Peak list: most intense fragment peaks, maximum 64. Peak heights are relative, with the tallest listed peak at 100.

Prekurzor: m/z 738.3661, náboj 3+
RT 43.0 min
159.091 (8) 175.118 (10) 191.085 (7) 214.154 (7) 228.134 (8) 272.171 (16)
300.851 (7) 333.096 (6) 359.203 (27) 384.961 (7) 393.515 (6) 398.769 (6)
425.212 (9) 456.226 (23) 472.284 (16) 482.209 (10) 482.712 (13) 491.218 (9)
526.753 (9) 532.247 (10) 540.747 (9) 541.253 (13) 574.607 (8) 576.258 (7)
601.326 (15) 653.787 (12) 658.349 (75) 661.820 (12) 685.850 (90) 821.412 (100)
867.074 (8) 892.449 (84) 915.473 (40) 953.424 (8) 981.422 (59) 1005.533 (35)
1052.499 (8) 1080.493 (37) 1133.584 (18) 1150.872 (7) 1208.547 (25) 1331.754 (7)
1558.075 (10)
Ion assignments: y1 175.12, y2 272.17, y3 359.20, y4 472.28, y5 601.33, y6 658.35, y7 821.41, y8 892.45, y9 1005.53, y10 1133.58, b9 981.42, b9++ 491.22, b10 1080.49, b10++ 540.75, b11 1208.55, y4-NH3++ 228.13, b9-H2O++ 482.21, a9 953.42, a10 1052.50
Suggested sequence: TTERDGYSAVQLAYGEISPR
Confidence: 0.99
Formula: C95H149N27O34
Theoretical neutral mass: 2212.0760 Da
Error: +0.2 ppm
Explained intensity: 63%
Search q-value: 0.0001
Order not fixed by the main ion series: T1-A9

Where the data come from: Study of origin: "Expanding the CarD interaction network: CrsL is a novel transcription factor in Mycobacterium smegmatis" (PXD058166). Species sampled: Mycolicibacterium smegmatis. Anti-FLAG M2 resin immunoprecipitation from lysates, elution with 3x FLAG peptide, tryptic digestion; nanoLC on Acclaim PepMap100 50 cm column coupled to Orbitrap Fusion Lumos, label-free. Recorded for this sample: material: cells; genotype: ApeB-FLAG; treatment: anhydrotetracycline induction; dose: 10 ng/mL anhydrotetracycline; time: stationary phase (24 h); medium: Middlebrook 7H9 with 0.2% glycerol and 0.05% Tween 80; extract: anti-FLAG immunoprecipitation eluate. The enzyme used for digestion was trypsin. Instrument and fragmentation method: Orbitrap Fusion Lumos, HCD.